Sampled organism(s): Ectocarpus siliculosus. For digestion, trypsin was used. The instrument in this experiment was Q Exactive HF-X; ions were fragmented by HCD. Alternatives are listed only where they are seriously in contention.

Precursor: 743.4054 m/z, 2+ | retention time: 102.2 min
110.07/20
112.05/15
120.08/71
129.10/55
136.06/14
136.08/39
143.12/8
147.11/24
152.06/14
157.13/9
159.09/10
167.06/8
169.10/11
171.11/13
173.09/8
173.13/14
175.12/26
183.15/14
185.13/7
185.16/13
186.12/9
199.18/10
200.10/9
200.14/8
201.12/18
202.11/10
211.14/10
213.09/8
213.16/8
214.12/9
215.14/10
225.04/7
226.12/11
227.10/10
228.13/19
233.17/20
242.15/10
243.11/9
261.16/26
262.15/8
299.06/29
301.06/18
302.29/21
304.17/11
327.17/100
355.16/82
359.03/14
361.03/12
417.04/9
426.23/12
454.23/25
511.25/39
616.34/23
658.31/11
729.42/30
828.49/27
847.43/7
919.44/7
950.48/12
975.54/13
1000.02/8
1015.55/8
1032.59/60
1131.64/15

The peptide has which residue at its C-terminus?
Lysine, K.

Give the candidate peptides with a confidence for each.
(pyro)-QSGVVGFVINQLNK (firm, 99%)

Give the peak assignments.
147.11 is y(1); 261.16 is y(2); 616.34 is y(5); 729.42 is y(6); 828.49 is y(7); 975.54 is y(8); 1032.59 is y(9); 1131.64 is y(10); 355.16 is b(4); 454.23 is b(5); 511.25 is b(6); 658.31 is b(7); 129.10 is y(1)-H2O; 1015.55 is y(9)-NH3; 327.17 is a(4); 426.23 is a(5); 304.17 is int(VGF); 120.08 is imm. F

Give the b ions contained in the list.
b4, b5, b6 and b7.